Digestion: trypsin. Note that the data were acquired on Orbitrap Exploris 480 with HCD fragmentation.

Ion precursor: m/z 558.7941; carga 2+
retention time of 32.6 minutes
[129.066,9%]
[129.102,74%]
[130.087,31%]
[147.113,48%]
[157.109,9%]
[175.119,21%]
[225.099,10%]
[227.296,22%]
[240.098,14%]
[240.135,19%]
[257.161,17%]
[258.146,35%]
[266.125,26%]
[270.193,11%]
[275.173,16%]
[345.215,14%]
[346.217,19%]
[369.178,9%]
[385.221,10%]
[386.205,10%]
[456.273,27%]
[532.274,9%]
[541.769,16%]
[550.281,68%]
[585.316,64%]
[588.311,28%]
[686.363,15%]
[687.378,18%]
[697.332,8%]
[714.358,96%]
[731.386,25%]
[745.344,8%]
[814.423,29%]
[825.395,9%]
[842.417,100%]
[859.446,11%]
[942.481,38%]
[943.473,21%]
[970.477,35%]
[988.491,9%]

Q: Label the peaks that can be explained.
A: y1 (147.113); y2 (275.173); y4 (532.274); b2 (270.193); b3 (456.273); b4 (585.316); b5 (714.358); b6 (842.417); b7 (970.477); y1-H2O (129.102); y1-NH3 (130.087); y2-H2O (257.161); y2-NH3 (258.146); y3-H2O (385.221); y3-NH3 (386.205); b5-NH3 (697.332); b6-NH3 (825.395); a5 (686.363); a6 (814.423); a7 (942.481); prec-NH3 2+ (550.281)

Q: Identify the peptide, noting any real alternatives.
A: {"RLWEEQQK": "99%"}

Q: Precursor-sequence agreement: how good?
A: The m/z should be 558.7935 in theory, so the error is +1.2 ppm.

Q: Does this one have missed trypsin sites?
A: Yes; the enzyme missed 1, after R1.

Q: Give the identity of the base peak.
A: Ion: b6. m/z: 842.417. Corresponds to the first 6 residues (RLWEEQ), charge 1+.

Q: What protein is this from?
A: G patch domain-containing protein TGH (TGH, Q8GXN9), residues 449 to 456 (shared; other genes: 4).